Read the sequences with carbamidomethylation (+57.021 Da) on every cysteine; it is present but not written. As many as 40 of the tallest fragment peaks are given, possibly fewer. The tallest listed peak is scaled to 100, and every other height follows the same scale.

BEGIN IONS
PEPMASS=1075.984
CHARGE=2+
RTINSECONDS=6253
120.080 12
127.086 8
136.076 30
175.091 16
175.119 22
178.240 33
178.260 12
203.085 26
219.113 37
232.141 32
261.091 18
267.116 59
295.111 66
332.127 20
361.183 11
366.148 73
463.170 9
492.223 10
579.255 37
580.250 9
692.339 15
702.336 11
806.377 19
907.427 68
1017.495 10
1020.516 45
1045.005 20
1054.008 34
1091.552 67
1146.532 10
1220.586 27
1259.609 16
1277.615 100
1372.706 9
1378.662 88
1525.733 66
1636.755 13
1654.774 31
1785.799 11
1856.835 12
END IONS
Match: YMAMEFTGEAITNLSMEGR - 99%
Mods: none
Formula: C91H143N23O31S3
Calculated monoisotopic mass: 2149.9482 Da
Intensity explained: 84%
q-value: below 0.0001
Matched peaks: 1277.615 y12 | 1378.662 y13 | 366.148 b3 | 907.427 y8 | 1091.552 y10 | 1525.733 y14 | 295.111 b2 | 267.116 a2 | 1020.516 y9 | 579.255 y5 | 232.141 y2 | 1654.774 y15 | 136.076 Y immonium | 1220.586 y11 | 203.085 MA internal | 175.119 y1 | 332.127 AME internal | 806.377 y7 | 261.091 ME internal | 175.091 MA-CO internal | 1259.609 y12-H2O | 692.339 y6 | 1636.755 y15-H2O | 120.080 F immonium | 1856.835 y17 | 361.183 y3 | 1785.799 y16 | 492.223 y4 | 463.170 MAME internal

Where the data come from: The specimen is from Moorella thermoacetica ATCC 39073. Digestion was done with trypsin. The instrument was Orbitrap Fusion Lumos, and the fragmentation method was HCD.